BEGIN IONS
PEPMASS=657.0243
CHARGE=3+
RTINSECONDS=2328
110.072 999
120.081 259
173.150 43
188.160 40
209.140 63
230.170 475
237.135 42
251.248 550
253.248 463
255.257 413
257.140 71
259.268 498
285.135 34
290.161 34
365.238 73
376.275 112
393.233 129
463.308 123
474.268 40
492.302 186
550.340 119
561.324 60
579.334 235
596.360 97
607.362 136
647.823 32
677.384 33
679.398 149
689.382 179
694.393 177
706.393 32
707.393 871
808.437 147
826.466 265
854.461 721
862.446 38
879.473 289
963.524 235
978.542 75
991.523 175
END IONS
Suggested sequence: [+229.1629]-YVSQFHVANSGSSK[+229.1629]
Confidence: 99%
Elemental formula: C82[13C]8H139N21[15N]2O26
Precursor error: +2.0 ppm
Share of listed intensity explained: 74%
Backbone bonds with an ion: 13 of 13
Species: Pisum sativum
Peaks accounted for: y1 (376.28); y2 (463.31); y3 (550.34); y4 (607.36); y5 (694.39); y6 (808.44); y7 (879.47); y8 (978.54); b1 (393.23); b2 (492.30); b3 (579.33); b4 (707.39); b5 (854.46); b6 (991.52); y7-NH3 (862.45); b3-H2O (561.32); b4-H2O (689.38); a1 (365.24); a4 (679.40); a5 (826.47); a6 (963.52); internal HV-CO (209.14); internal HV (237.14); internal FH-CO (257.14); internal FH (285.14); immonium H (110.07); immonium F (120.08); cleaved tag (230.17)

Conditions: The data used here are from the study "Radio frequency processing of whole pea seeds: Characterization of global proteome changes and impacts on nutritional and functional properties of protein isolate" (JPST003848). The biological source of the sample is Lathyrus oleraceus subsp. oleraceus. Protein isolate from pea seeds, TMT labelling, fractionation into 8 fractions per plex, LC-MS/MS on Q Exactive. Protease for the digest: trypsin. Mass spectrometer: Q Exactive.